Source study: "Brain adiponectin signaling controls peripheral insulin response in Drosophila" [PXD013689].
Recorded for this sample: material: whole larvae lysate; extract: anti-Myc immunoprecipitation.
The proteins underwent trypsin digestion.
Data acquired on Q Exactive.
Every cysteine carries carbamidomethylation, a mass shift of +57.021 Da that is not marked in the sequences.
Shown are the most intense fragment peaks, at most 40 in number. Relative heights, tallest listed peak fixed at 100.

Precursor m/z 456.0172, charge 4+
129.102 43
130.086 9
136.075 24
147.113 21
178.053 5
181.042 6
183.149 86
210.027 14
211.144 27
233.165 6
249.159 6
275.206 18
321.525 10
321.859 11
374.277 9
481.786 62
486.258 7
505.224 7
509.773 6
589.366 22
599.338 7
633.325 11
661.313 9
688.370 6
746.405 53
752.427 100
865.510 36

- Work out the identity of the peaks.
  129.102 is y1-H2O; 130.086 is y1-NH3; 136.075 is Imm-Y; 147.113 is y1; 183.149 is int(LP-CO); 211.144 is int(LP); 275.206 is y2; 321.525 is y8+++; 321.859 is y8+++ M+1; 374.277 is y3; 481.786 is y8++; 486.258 is int(KLDE); 505.224 is int(LDEF); 589.366 is y5; 599.338 is b5; 746.405 is b6; 752.427 is y6; 865.510 is y7

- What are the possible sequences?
  - IKLDEFLPIYSQVKK	very high

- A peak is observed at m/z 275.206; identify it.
  The ion y2 gives the peak at m/z 275.206; it corresponds to the last 2 residues (KK), charge 1+.

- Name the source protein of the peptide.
  Myosin light chain alkali (Mlc1, P06742), residues 61 to 75 (not unique: other genes encoding it, 2).